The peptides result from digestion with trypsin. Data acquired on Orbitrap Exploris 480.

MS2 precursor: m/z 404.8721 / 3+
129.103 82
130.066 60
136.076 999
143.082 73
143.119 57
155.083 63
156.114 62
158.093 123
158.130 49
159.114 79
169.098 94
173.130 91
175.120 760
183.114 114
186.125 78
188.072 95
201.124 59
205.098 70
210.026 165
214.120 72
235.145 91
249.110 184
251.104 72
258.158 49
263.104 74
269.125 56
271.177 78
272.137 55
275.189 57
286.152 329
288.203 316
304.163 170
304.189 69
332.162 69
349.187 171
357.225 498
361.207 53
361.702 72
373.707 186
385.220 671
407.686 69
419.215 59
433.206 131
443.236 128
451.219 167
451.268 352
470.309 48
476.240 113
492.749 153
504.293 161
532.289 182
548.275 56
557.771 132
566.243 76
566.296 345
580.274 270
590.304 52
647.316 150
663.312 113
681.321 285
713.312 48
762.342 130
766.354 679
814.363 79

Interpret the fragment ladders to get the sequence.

A precursor at m/z 404.8721 with charge 3+ means a neutral mass of 1211.594 Da.

The y series is read from the C-terminus and starts from water plus a proton (19.018):
y1 175.120: +156.102 = R
y2 288.203: +113.083 = L/I
y3 451.268: +163.065 = Y
y4 566.296: +115.028 = D
y5 681.321: +115.025 = D
Spacing between the final y ion and MH+: 531.28 = residues left unassigned

Take a proton (1.007) as the start and read the b series from the N-terminus:
b2 286.152: +285.145 = a mass that would fit E + R, or V + W
b3 385.220: +99.068 = V
b4 532.289: +147.069 = F
b5 647.316: +115.027 = D
b6 762.342: +115.026 = D
Delta (MH+ - H2O - last b): 432.25 = residues left unassigned

The steps fix <285.145>VFDDYLR, where a mass stands for residues that they leave open. Each L may be isoleucine.

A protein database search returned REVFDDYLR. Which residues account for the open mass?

RE accounts for the 285.145 gap (calc. 285.144).
The whole peptide comes to 1211.593 Da, against 1211.594 measured.

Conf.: 0.99
Annotated peaks: 175.120 -> y1+; 288.203 -> y2+; 451.268 -> y3+; 566.296 -> y4+; 681.321 -> y5+; 286.152 -> b2+; 385.220 -> b3+; 532.289 -> b4+; 647.316 -> b5+; 762.342 -> b6+; 158.093 -> y1-NH3+; 271.177 -> y2-NH3+; 663.312 -> y5-H2O+; 332.162 -> y5-H2O++; 269.125 -> b2-NH3+; 258.158 -> a2+; 357.225 -> a3+; 504.293 -> a4+; 263.104 -> internal FD; 136.076 -> immonium Y